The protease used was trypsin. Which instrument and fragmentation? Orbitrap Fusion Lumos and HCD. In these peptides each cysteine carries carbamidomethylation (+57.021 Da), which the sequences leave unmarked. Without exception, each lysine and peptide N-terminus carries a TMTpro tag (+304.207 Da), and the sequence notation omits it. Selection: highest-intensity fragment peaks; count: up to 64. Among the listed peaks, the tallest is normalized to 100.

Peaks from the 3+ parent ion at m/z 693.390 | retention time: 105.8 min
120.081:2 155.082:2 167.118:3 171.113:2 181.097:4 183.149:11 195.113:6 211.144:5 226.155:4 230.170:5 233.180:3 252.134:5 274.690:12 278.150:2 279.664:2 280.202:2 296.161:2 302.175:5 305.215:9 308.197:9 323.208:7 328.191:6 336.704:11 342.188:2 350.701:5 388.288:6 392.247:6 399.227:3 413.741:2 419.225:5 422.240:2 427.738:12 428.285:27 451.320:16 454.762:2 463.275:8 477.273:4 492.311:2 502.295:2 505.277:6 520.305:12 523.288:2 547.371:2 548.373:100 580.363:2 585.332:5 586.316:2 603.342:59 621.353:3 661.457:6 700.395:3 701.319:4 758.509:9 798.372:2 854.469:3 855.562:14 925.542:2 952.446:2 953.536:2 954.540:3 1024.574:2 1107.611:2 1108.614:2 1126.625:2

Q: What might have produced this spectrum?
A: SQT(ph)PPGVATPPIPK, firm, 99%

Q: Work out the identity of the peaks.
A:
548.373,y2
603.342,b3-H3PO4
428.285,y5²⁺
451.320,y1
855.562,y5
520.305,b2
274.690,y2²⁺
183.149,PI-CO internal
305.215,whole tag
758.509,y4
308.197,PPI internal
195.113,PP internal
661.457,y3
392.247,b1
211.144,PI internal
252.134,PPG internal
701.319,b3
700.395,b4-H3PO4
854.469,b6-H3PO4
167.118,PP-CO internal
422.240,PPGVA internal
502.295,b2-H2O
155.082,PG internal
952.446,b6
171.113,VA internal
523.288,PPGVAT internal
1024.574,b8-H3PO4
798.372,b4
953.536,b7-H3PO4
492.311,a2
296.161,TPP internal
278.150,TPP-H2O internal

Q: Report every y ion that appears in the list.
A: y1, y2, y3, y4 and y5.

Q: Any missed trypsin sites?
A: The peptide contains none.

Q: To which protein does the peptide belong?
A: Mediator of RNA polymerase II transcription subunit 1 (MED1, Q15648), residues 1049 to 1062.

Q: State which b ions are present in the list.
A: b1, b2, b3, b4 and b6.